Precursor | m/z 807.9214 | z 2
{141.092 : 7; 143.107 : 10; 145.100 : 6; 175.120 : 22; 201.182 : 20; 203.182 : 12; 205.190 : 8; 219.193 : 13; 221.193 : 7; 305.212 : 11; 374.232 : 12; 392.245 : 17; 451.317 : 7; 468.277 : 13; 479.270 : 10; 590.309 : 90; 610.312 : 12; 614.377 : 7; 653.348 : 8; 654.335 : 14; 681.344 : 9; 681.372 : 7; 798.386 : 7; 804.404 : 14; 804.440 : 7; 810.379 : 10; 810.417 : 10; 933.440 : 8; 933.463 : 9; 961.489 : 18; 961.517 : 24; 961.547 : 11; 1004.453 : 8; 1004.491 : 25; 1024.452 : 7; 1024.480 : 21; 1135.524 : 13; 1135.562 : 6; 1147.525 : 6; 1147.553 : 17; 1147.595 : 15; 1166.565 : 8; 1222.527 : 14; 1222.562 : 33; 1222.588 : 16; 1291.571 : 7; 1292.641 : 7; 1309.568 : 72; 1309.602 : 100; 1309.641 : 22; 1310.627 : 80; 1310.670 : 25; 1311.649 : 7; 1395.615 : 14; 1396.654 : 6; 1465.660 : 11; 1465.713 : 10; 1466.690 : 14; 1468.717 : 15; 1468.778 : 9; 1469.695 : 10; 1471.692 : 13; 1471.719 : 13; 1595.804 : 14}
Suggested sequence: (itraq8)-YGEPSEVFINR, 90%
Calculated monoisotopic mass: 1613.8356 Da
Precursor error: -4.6 ppm
Explained intensity: 9%
Backbone bonds with an ion: 3 of 10
From protein: Paraspeckle component 1 (PSPC1, A0ABI7ZLU1)
Taxon: Felis catus
Precursor neutral mass: 1613.828 Da
Order not shown by the fragments: G2-E3, P4-N10
What each peak is: y8+ at 961.517 | y1+ at 175.120 | y10+ at 1147.553 | b3+ at 654.335 | b1+ at 468.277 | intact tag at 305.212

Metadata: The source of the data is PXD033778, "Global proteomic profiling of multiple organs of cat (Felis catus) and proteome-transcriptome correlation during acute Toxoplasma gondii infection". The biological source of the sample is Felis catus. The protein sample was treated with trypsin for digestion. Analysis was carried out on TripleTOF 5600.